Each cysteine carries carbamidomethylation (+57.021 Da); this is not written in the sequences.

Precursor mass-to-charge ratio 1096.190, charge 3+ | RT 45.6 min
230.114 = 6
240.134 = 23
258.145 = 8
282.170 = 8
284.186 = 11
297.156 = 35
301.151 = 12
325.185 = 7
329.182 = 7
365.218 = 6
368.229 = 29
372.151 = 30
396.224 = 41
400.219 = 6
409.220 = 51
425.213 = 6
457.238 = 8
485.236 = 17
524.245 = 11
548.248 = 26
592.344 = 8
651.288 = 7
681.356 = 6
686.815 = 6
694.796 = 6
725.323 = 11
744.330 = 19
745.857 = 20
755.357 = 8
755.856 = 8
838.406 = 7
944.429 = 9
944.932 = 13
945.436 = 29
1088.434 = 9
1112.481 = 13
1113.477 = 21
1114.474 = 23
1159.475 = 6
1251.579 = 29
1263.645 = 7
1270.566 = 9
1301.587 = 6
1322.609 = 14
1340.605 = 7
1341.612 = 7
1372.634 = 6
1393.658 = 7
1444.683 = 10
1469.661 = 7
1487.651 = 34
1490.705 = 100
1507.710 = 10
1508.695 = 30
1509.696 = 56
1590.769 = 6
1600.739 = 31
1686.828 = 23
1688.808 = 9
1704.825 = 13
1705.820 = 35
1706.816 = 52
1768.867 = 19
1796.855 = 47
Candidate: VSAAAGDCEVRNAADLPVPAAGVPCISNDSFR
Chance of being right: 0.99
Mods: only the fixed ones
Bond coverage: 17 of 31
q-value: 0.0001
Protein match: Type IV major pilin protein PilA (pilA, Q59589)
Residues: 90-121
Organism: Myxococcus xanthus
Neutral mass: 3285.548 Da
Peak assignments:
y3 409.220
y4 524.245
y6 725.323
y7 838.406
y9++ 548.248
y11 1251.579
y12 1322.609
y13 1393.658
y14 1490.705
y14++ 745.857
y16 1686.828
b3 258.145
b4 329.182
b5 400.219
b6 457.238
b13 1301.587
b14 1372.634
b14++ 686.815
b15 1487.651
b15++ 744.330
b16 1600.739
b18 1796.855
b3-H2O 240.134
a18 1768.867
int SAA 230.114
int PAAG 297.156
int SAAA 301.151
int AGVP 325.185
int PVPA 365.218
int NAAD 372.151
int PAAGV 396.224

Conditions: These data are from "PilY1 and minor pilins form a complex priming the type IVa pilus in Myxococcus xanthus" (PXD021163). Sample origin: Myxococcus xanthus DK 1622. Sample details: strain: DK1622 derivative. The digesting enzyme was trypsin. Recorded on Q Exactive.